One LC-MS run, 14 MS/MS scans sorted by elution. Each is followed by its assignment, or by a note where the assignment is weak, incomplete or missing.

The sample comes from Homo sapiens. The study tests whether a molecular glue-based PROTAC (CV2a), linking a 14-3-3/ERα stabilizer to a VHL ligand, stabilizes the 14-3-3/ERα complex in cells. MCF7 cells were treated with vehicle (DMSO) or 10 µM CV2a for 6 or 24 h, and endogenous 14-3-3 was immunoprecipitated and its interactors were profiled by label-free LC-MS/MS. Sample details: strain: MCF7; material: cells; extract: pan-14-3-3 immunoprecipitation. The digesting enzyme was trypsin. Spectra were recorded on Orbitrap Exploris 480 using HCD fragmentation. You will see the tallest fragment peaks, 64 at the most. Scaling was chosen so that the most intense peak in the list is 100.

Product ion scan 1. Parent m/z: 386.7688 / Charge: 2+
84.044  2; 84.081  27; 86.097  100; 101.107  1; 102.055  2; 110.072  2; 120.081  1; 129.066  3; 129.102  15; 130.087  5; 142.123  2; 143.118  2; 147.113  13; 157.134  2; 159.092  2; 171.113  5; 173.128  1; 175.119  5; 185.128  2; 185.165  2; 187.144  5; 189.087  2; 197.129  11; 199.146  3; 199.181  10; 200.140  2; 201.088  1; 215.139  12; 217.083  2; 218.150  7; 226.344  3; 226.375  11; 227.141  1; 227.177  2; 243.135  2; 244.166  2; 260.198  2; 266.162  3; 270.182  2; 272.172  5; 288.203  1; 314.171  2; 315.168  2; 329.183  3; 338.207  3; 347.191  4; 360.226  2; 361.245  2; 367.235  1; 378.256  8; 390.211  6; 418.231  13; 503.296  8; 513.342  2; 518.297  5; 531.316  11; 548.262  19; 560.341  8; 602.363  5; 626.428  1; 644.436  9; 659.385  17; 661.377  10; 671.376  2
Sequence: not identified

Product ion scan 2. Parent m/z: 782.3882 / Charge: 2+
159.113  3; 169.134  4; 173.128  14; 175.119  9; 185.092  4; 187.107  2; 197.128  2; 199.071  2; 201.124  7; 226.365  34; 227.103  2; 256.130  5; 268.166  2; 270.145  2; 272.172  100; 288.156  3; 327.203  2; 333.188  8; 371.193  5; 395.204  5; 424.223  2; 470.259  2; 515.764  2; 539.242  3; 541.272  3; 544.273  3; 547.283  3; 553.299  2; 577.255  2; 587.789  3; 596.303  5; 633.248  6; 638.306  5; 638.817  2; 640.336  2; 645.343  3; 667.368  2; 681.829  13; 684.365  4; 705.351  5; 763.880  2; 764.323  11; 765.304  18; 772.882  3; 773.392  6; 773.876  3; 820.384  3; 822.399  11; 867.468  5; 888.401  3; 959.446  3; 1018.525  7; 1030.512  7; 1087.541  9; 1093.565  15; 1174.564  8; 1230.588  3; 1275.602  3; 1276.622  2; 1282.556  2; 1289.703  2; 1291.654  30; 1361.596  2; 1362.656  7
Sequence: SISTSGPLDKEDTGR via the M+1 peak
Est. probability: 99%
Elemental formula: C63H107N19O27 | Explained intensity: 27% | Organism: Homo sapiens | Order not fixed by the main ion series: S1-I2, P7-L8, E11-D12, T13-G14
Peak annotations: a2 (173.128), y1 (175.119), b2 (201.124), internal GPL (268.166), b3-H2O (270.145), b3 (288.156), y3 (333.188), b4-H2O (371.193), y9²⁺ (515.764), y10²⁺ (544.273), y5 (577.255), y11²⁺ (587.789), y12²⁺ (638.306), y13²⁺ (681.829), y6 (705.351), p-H2O²⁺ (772.882), y7 (820.384), y9 (1030.512), y10 (1087.541), y11 (1174.564), b12 (1230.588), y12 (1275.602), y13 (1362.656)

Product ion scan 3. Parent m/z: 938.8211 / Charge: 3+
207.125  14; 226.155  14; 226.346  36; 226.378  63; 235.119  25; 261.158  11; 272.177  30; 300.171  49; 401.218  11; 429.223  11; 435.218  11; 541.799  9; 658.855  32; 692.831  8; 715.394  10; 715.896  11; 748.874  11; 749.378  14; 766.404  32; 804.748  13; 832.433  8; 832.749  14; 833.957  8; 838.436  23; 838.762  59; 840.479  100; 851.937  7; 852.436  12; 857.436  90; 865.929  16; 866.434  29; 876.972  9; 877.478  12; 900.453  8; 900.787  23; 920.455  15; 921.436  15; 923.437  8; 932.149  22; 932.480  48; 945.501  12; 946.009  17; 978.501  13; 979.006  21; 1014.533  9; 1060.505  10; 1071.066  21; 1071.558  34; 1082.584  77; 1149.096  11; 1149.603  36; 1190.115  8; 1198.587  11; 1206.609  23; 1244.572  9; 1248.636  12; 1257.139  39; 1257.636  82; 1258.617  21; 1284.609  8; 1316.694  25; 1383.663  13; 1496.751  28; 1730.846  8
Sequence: LWTN[Deamidated]GVGGHHSHVLPHPKPPVESSGGK via the M+2 peak
Est. probability: 90%
Elemental formula: C126H190N38O36 | Explained intensity: 66% | Organism: Homo sapiens | Order not fixed by the main ion series: G5-V6, G7-H9, S11-V13, P15-H16, P17-K18, P19-E22, G25-K27
Peak annotations: internal PH-CO (207.125), internal PK (226.155), internal PH (235.119), y3 (261.158), a2 (272.177), b2 (300.171), b3 (401.218), y9²⁺ (429.223), y5 (435.218), y11²⁺ (541.799), y13²⁺ (658.855), y14²⁺ (715.394), y14²⁺+i (715.896), b14²⁺ (748.874), b14²⁺+i (749.378), y24³⁺ (804.748), y9 (857.436), b16²⁺ (865.929), b16²⁺+i (866.434), y17²⁺ (876.972), y17²⁺+i (877.478), y26³⁺ (900.453), y26³⁺+i (900.787), b9 (923.437), p-H2O³⁺ (932.149), p-NH3³⁺ (932.480), y18²⁺ (945.501), y18²⁺+i (946.009), b18²⁺ (978.501), b18²⁺+i (979.006), b10 (1060.505), y21²⁺ (1071.066), y11 (1082.584), y23²⁺ (1149.096), y23²⁺+i (1149.603), y24²⁺ (1206.609), y25-NH3²⁺ (1248.636), y25²⁺ (1257.139), y25²⁺+i (1257.636), y13 (1316.694), b13 (1383.663), b14 (1496.751), b16 (1730.846)

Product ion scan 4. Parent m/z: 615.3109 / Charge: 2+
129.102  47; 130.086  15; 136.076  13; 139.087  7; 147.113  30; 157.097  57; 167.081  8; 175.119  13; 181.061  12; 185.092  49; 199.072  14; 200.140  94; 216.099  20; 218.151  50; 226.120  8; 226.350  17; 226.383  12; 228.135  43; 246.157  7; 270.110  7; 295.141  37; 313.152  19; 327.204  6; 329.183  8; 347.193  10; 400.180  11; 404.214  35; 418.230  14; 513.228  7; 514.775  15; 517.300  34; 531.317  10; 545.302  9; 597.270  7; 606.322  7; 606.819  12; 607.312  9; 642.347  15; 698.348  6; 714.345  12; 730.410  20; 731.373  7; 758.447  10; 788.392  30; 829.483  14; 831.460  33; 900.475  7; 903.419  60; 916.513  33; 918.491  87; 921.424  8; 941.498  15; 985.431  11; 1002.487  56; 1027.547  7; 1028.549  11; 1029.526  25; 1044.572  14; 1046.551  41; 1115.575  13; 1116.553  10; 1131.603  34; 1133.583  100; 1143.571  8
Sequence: [Carbamidomethyl]-GLVDGGEAVEAR
Est. probability: 80%
Alternatives: something unlisted (prob. 20%)
Peak annotations: y1 (175.119), a2 (200.140), b2 (228.135), y2 (246.157), b3 (327.204), y5 (545.302), y7-NH3 (714.345), y7 (731.373), y8 (788.392), y9 (903.419), y10 (1002.487), y11 (1115.575)

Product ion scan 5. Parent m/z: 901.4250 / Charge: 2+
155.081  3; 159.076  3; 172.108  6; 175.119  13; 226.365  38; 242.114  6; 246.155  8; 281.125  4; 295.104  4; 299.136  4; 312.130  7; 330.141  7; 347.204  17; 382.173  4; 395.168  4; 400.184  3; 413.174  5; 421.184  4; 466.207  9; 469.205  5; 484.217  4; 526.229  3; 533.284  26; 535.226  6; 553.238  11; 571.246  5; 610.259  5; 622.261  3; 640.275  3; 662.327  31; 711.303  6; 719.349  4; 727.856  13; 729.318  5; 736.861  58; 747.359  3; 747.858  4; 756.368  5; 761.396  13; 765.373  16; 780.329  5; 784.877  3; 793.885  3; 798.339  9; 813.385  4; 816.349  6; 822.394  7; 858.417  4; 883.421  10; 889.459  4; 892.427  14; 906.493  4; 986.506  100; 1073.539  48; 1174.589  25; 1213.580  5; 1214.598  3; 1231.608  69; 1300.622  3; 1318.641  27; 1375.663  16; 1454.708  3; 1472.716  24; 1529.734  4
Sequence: SAGGGPGSGTSPQVEWTAR
Est. probability: 99%
Elemental formula: C75H116N24O28 | Precursor mass error: -2.0 ppm | Explained intensity: 83% | Organism: Homo sapiens | Order not fixed by the main ion series: S1-A2
Peak annotations: internal GP (155.081), b2 (159.076), y1 (175.119), internal PGS (242.114), y2 (246.155), internal GPGS (299.136), b5-H2O (312.130), b5 (330.141), y3 (347.204), internal PGSGT (400.184), b7-H2O (466.207), b7 (484.217), y4 (533.284), b8-H2O (553.238), b8 (571.246), b9-H2O (610.259), y5 (662.327), b10-H2O (711.303), y14-H2O²⁺ (727.856), b10 (729.318), y14²⁺ (736.861), y15-H2O²⁺ (756.368), y6 (761.396), y15²⁺ (765.373), y16-H2O²⁺ (784.877), y16²⁺ (793.885), b11-H2O (798.339), y17-H2O²⁺ (813.385), b11 (816.349), y17²⁺ (822.394), y7 (889.459), p-H2O²⁺ (892.427), y8 (986.506), y9 (1073.539), y10 (1174.589), y11 (1231.608), y12-H2O (1300.622), y12 (1318.641), y13 (1375.663), y14-H2O (1454.708), y14 (1472.716), y15 (1529.734)

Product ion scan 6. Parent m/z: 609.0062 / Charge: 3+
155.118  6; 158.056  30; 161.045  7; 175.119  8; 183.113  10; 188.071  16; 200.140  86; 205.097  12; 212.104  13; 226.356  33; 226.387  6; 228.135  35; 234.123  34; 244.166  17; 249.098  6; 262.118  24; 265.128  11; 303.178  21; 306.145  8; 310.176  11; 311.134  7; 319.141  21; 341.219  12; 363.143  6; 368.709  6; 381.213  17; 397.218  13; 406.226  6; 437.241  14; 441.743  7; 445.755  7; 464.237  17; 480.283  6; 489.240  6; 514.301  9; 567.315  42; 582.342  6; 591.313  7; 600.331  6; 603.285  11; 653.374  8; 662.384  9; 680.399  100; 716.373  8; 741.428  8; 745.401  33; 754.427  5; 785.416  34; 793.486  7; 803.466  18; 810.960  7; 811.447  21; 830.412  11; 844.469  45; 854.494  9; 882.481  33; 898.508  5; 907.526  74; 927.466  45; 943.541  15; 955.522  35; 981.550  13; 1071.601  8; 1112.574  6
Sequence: RPLSQATGAVVSRPVTW
Est. probability: 99%
Elemental formula: C81H133N25O23 | Precursor mass error: -2.1 ppm | Explained intensity: 25% | Organism: Homo sapiens | Order not fixed by the main ion series: R1-Q5, S12-R13, P14-V15
Peak annotations: b3-H2O²⁺ (175.119), y1 (205.097), internal GAV (228.135), y2 (306.145), b7-H2O²⁺ (368.709), b8-H2O²⁺ (397.218), b8²⁺ (406.226), b9²⁺ (441.743), b5 (582.342), b6 (653.374), b13²⁺ (662.384), y6 (745.401), b7 (754.427), b16²⁺ (810.960), b8 (811.447), y7 (844.469), b9 (882.481), y8 (943.541), b10 (981.550), y10 (1071.601)

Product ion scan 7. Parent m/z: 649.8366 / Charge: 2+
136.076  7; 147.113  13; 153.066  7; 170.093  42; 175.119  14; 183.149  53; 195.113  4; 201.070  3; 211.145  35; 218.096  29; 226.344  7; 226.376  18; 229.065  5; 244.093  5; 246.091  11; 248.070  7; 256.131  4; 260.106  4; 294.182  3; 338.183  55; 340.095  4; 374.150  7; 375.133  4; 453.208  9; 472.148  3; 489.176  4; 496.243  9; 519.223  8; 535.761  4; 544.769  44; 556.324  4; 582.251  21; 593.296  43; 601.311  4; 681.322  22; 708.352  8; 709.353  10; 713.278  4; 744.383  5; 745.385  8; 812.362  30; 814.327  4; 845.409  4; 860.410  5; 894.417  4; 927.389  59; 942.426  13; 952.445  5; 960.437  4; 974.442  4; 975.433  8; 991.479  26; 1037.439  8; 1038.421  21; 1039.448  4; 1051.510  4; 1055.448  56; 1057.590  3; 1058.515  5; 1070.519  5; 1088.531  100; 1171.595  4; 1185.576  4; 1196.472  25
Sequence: LPPPEEEMTKK
Est. probability: 99%
Elemental formula: C57H95N13O19S | Precursor mass error: -0.1 ppm | Explained intensity: 36% | Order not fixed by the main ion series: E5-K10
Peak annotations: y1 (147.113), a2 (183.149), b2 (211.145), y8²⁺ (496.243), y9-H2O²⁺ (535.761), y9²⁺ (544.769), y10²⁺ (593.296), internal PPEEEM (713.278), y7 (894.417), y8-NH3 (974.442), y8 (991.479), y9-H2O (1070.519), y9 (1088.531), y10 (1185.576)

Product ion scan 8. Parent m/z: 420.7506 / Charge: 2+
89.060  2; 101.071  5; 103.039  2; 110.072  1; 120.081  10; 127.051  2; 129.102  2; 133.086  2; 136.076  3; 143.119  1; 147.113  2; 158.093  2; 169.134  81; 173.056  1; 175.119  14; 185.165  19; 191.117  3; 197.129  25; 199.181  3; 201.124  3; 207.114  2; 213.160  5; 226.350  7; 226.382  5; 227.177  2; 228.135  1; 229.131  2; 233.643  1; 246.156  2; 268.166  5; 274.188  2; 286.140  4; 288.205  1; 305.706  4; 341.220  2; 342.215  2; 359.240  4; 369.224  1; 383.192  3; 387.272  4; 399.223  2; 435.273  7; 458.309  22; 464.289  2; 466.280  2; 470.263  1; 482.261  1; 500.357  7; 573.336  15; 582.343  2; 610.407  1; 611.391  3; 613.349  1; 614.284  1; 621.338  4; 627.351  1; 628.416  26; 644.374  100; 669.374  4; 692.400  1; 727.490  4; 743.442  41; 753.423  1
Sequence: PVADVLAR
Est. probability: 99%
Elemental formula: C37H65N11O11 | Precursor mass error: +0.2 ppm | Explained intensity: 71% | Organism: Homo sapiens | Order not fixed by the main ion series: none
Peak annotations: y1-NH3 (158.093), a2 (169.134), y1 (175.119), internal VL-CO (185.165), b2 (197.129), internal VL (213.160), y2-NH3 (229.131), y2 (246.156), b3 (268.166), internal VAD (286.140), y3-NH3 (342.215), y3 (359.240), b4 (383.192), internal ADVL (399.223), y4 (458.309), b5 (482.261), y5 (573.336), y6-NH3 (627.351), y6 (644.374), y7 (743.442)

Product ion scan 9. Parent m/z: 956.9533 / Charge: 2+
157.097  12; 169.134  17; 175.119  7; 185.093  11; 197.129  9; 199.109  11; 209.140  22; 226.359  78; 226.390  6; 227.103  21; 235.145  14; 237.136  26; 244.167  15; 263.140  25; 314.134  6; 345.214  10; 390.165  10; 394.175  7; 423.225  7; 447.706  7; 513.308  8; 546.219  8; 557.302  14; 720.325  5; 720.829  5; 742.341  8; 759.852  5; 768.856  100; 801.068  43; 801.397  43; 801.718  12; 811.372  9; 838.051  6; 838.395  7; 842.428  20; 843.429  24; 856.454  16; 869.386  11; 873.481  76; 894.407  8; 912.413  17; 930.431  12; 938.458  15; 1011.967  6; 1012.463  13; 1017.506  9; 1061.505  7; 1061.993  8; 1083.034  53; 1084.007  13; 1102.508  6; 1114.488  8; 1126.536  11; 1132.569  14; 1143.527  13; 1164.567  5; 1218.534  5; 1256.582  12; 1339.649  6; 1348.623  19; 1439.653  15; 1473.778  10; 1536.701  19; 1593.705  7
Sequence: VYLPPLDSGTPNTYC[Carbamidomethyl]SK via the M+1 peak
Est. probability: 65%
Alternatives: something unlisted (prob. 35%)
Peak annotations: a2 (235.145), b2 (263.140), y3 (394.175), y13²⁺ (720.325), y13²⁺+i (720.829), y14-H2O²⁺ (759.852), y14²⁺ (768.856), y7 (869.386), y10 (1114.488), y13 (1439.653), y14 (1536.701)

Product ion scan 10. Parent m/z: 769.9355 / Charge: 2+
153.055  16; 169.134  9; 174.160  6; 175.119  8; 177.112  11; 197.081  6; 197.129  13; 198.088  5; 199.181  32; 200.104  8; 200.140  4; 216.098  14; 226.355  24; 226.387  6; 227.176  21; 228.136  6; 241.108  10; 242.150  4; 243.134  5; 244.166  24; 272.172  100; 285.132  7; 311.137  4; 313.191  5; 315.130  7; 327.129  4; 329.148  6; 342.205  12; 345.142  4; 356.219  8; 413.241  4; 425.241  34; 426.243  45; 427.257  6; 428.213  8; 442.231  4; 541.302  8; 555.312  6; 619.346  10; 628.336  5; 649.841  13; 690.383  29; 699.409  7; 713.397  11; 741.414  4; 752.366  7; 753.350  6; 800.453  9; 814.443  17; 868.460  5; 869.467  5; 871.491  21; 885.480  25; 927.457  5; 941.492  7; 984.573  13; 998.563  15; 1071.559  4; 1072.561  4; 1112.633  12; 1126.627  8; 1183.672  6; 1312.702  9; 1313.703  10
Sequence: LLDAQLATGGIVDPR
Est. probability: 90%
Elemental formula: C67H115N19O22 | Precursor mass error: +6.5 ppm | Explained intensity: 47% | Order not fixed by the main ion series: G9-D13
Peak annotations: y1 (175.119), internal TGG-H2O (198.088), a2 (199.181), internal TGG (216.098), b2 (227.176), internal GGI (228.136), y2 (272.172), internal AQL (313.191), internal DAQ (315.130), b3 (342.205), b4 (413.241), internal IVDP (425.241), internal LDAQ (428.213), b5 (541.302), y7 (713.397), y8 (814.443), y9-NH3 (868.460), y9 (885.480), y10 (998.563), y11 (1126.627), y13 (1312.702), y13+i (1313.703)

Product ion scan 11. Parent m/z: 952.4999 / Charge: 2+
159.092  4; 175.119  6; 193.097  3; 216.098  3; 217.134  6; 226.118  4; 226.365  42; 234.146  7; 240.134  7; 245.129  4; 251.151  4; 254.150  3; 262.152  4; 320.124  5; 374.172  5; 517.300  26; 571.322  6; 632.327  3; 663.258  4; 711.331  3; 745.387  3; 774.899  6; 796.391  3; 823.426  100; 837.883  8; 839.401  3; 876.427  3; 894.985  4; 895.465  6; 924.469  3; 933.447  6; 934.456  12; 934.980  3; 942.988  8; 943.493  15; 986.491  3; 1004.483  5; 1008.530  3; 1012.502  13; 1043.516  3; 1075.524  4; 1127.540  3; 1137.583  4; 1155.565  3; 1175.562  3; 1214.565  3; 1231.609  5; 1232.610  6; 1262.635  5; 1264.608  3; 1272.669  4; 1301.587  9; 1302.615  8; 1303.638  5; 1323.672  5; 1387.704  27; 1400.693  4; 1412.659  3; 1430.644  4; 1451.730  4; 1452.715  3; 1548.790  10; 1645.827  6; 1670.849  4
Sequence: EKPPGASVELVEYLESR via the M+1 peak
Est. probability: 99%
Elemental formula: C84H135N21O29 | Explained intensity: 41% | Organism: Homo sapiens | Order not fixed by the main ion series: E1-K2, G5-A6, S7-V8, E12-E15
Peak annotations: y1 (175.119), internal GAS (216.098), internal PGA (226.118), b2-H2O (240.134), y2-NH3 (245.129), y2 (262.152), y3-NH3 (374.172), y14²⁺ (774.899), y6 (796.391), y15²⁺ (823.426), b9 (895.465), p-H2O²⁺ (942.988), p-NH3²⁺ (943.493), b10 (1008.530), y9 (1137.583), y11 (1323.672), y13 (1451.730), y14 (1548.790), y15 (1645.827)

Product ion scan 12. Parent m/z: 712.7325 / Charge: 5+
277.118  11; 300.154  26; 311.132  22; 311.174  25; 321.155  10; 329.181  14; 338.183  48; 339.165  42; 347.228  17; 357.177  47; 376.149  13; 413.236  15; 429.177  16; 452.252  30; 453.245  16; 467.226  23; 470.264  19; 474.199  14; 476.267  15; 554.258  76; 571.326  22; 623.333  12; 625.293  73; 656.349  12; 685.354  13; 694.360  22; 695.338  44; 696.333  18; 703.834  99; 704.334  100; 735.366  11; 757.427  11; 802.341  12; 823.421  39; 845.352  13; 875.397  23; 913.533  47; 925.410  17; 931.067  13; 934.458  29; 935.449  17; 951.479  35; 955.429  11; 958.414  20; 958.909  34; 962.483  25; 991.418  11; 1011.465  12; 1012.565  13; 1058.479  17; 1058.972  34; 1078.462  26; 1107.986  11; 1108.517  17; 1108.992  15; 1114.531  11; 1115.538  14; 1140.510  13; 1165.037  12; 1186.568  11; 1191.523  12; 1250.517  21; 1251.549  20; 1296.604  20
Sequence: ENILVSLGAVGEGFHNYHHSFPYDYSASEYR via the M+1 peak
Est. probability: 65%
Alternatives: ENILVSLGAVGEGFHN[Deamidated]YHHSFPYDYSASEYR (prob. 15%); something unlisted (prob. 20%)
A deamidated peptide is hard to tell from a heavier isotope of the unmodified one.
Organism: Homo sapiens
Peak annotations for the leading candidate: y2-NH3 (321.155), a3 (329.181), y2 (338.183), b3-H2O (339.165), b3 (357.177), internal PYD (376.149), b4-H2O (452.252), y3 (467.226), b4 (470.264), y4 (554.258), y5 (625.293), y13-H2O²⁺ (802.341), y7 (875.397), y17-NH3²⁺ (1078.462), y10 (1250.517)

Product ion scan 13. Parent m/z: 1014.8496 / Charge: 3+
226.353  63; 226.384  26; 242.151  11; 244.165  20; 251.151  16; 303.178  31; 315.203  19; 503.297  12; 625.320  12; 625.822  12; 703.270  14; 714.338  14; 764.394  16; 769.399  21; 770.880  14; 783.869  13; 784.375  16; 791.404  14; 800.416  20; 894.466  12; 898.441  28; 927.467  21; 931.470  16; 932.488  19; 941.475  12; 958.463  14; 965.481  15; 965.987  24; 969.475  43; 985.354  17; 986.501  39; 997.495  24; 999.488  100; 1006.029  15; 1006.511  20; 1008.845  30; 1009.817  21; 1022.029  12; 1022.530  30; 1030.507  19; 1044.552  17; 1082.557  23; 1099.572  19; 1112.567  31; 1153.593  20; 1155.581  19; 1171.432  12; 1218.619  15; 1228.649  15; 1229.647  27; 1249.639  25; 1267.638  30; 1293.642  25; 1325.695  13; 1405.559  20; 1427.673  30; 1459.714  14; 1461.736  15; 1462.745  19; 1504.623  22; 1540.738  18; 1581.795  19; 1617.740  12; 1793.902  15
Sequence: GPPAPATATPAPTSPFPSATAGSMTYSLVAPK via the M+1 peak
Est. probability: 60%
Alternatives: something unlisted (prob. 40%)
Peak annotations: y2 (244.165), y3 (315.203), b9 (764.394), b11 (932.488), p-NH3³⁺ (1008.845), b13-H2O (1112.567), y11 (1153.593), y26-NH3²⁺ (1267.638), b16 (1461.736), b16+i (1462.745)

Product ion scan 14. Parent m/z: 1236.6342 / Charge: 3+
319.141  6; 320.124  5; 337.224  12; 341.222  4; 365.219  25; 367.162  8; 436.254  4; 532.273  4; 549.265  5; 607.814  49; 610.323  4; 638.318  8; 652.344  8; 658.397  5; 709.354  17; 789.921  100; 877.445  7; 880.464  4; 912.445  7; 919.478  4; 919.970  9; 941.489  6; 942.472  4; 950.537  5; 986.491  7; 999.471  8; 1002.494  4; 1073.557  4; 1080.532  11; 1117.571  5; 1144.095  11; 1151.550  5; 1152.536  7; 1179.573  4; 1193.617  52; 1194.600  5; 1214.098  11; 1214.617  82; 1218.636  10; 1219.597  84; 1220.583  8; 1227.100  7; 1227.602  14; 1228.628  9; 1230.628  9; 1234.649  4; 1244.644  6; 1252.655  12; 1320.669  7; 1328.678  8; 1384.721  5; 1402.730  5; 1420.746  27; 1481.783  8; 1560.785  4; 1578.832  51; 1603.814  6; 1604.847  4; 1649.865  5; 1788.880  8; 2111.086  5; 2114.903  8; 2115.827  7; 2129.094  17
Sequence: LQVPPSSLQGSGTPAPPGDSLAAPPGLPPTC[Carbamidomethyl]TPSLVSR via the M+1 peak
Est. probability: 90%
Elemental formula: C162H264N44O53S | Explained intensity: 52% | Organism: Homo sapiens | Order not fixed by the main ion series: L1-V3, P4-Q9, G10-T13, P14-A15, P16-A22, G26-L27, P29-T30, C31-T32, P33-R38
Peak annotations: b3 (341.222), internal PPGL (365.219), internal PPGD (367.162), y11²⁺ (607.814), internal PPSSLQ (610.323), y6 (658.397), y15²⁺ (789.921), y8 (919.478), b9 (950.537), y10 (1117.571), y23²⁺ (1144.095), y11 (1214.617), p-NH3³⁺ (1230.628), b13-H2O (1234.649), b13 (1252.655), y13 (1384.721), b15-H2O (1402.730), b15 (1420.746), y14 (1481.783), y15 (1578.832), y16 (1649.865), b23-H2O (2111.086), b23 (2129.094)